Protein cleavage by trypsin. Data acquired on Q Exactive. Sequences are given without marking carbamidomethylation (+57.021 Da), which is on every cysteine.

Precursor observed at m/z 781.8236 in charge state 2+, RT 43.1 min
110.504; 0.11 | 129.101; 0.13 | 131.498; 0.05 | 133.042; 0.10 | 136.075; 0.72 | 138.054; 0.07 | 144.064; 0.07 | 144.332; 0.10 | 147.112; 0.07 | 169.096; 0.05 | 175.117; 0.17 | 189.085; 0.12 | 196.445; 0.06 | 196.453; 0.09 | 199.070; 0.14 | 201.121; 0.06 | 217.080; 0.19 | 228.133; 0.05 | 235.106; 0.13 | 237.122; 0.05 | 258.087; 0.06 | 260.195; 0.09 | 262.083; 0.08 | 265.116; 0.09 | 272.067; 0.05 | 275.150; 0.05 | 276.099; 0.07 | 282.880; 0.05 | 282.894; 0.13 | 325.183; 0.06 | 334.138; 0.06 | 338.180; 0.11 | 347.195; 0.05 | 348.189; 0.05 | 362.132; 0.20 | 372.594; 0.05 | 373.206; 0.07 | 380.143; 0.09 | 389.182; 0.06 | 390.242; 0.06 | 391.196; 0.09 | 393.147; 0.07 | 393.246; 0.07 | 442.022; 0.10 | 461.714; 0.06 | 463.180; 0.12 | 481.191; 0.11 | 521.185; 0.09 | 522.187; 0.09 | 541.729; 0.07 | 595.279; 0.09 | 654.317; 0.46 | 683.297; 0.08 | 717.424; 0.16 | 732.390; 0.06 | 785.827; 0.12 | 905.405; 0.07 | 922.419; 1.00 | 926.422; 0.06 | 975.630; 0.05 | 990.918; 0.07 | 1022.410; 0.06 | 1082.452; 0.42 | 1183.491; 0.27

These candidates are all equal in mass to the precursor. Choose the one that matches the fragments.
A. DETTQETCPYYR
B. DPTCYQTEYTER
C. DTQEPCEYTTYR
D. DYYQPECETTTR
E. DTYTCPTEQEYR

Choice E (DTYTCPTEQEYR).

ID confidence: 99%
Peak labels: 922.419 = y7; 136.075 = Imm-Y; 1082.452 = y8; 1183.491 = y9; 362.132 = b3-H2O; 217.080 = b2; 175.117 = y1; 199.070 = b2-H2O; 463.180 = b4-H2O; 189.085 = a2; 338.180 = y2; 481.191 = b4; 133.042 = Imm-C(cam); 595.279 = y4; 265.116 = internal TY; 380.143 = b3; 262.083 = internal TC; 541.729 = y8^2+; 461.714 = y7^2+; 258.087 = internal CP; 237.122 = internal TY-CO